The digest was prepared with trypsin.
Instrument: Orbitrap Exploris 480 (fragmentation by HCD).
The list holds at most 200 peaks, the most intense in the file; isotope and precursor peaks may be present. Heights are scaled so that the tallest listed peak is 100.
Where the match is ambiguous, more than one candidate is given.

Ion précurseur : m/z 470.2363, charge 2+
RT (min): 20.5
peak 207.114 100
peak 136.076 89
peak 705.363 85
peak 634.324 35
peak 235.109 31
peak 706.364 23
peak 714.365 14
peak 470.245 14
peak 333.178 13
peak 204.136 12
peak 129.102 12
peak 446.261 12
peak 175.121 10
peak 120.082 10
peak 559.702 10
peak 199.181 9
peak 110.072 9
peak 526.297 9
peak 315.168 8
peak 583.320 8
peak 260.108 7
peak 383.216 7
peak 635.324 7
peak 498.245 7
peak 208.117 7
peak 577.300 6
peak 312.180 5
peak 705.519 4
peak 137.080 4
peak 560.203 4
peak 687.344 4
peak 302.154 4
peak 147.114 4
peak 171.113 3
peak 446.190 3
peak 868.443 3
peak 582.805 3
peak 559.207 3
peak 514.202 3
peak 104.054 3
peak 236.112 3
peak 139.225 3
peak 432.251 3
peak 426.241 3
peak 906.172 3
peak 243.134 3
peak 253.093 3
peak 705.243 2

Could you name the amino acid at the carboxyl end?
K (lysine).

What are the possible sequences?
1) AYAGMLEGK 99%

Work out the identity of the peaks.
| m/z | ion |
|---|---|
| 147.11 | y1 |
| 204.14 | y2 |
| 333.18 | y3 |
| 446.26 | y4 |
| 577.30 | y5 |
| 634.32 | y6 |
| 705.36 | y7 |
| 235.11 | b2 |
| 129.10 | y1-H2O |
| 315.17 | y3-H2O |
| 687.34 | y7-H2O |
| 207.11 | a2 |
| 243.13 | int LE |
| 260.11 | int AGM |
| 302.15 | int GML |
| 104.05 | imm. M |
| 136.08 | imm. Y |
| 137.08 | imm. Y M+1 |
| 208.12 | a2 M+1 |
| 236.11 | b2 M+1 |
| 635.32 | y6 M+1 |
| 706.36 | y7 M+1 |

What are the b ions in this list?
b2.

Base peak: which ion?
The peak at m/z 207.114 is assigned to a2, which represents the first 2 residues (AY), charge 1+, minus CO.